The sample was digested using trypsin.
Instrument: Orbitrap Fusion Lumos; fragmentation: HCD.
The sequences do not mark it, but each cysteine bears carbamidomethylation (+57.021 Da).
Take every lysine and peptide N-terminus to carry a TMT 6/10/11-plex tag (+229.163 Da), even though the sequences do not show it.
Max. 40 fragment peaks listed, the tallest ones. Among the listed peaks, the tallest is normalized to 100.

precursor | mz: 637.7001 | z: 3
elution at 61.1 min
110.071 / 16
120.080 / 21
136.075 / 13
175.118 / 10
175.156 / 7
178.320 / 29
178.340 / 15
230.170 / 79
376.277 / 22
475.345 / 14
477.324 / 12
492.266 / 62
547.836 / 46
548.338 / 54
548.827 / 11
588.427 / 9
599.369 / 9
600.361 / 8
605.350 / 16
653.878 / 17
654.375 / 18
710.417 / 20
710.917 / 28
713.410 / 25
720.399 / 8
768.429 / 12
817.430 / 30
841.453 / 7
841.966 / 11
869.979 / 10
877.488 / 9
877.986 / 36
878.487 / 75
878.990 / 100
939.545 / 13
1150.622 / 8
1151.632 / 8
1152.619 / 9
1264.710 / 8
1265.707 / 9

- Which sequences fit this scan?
  FDLPDMKETK [near certain, 99%]

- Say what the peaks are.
    230.170 tag ion
  492.266 b2
  548.338 y5++ iso1
  547.836 y5++
  817.430 b5
  710.917 y8++ iso1
  376.277 y1
  120.080 Imm-F
  710.417 y8++
  654.375 y7++ iso1
  653.878 y7++
  605.350 b3
  477.324 y2

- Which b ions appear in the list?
  b2, b3 and b5.

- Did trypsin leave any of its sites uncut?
  1: after K7.

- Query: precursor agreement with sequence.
  From the calculated m/z, 637.7003, an error of -0.4 ppm follows.